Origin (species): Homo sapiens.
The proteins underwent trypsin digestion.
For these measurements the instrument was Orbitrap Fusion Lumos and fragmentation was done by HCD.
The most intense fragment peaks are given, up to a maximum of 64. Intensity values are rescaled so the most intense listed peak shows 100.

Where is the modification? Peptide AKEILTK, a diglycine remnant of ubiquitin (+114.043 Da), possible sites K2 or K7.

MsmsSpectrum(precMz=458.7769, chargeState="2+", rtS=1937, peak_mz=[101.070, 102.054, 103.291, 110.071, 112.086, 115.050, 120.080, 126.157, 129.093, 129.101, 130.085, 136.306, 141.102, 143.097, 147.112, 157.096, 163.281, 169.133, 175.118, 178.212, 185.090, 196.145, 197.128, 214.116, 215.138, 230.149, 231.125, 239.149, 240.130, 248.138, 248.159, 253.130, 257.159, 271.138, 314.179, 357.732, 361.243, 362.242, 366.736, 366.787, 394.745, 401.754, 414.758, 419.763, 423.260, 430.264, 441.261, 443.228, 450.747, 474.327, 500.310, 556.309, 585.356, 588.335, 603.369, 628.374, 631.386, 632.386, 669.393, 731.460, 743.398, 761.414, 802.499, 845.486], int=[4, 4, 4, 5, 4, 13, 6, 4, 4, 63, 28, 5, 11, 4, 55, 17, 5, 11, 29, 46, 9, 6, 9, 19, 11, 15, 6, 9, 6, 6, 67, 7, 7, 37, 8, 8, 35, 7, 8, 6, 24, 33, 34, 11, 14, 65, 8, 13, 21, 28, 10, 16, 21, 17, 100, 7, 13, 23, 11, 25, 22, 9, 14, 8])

The ion evidence from y1+ at 147.112, y2+ at 248.159 and y5+ at 603.369 matches a modified K2 and not a modification on K7. The location is K2: AK(gg)EILTK.

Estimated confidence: 0.99
Fragment assignments: 102.054 [imm(E)], 129.101 [y1-H2O+], 130.085 [y1-NH3+], 147.112 [y1+], 230.149 [y2-H2O+], 248.159 [y2+], 314.179 [b2+], 361.243 [y3+], 423.260 [y6++], 443.228 [b3+], 474.327 [y4+], 556.309 [b4+], 585.356 [y5-H2O+], 603.369 [y5+], 669.393 [b5+]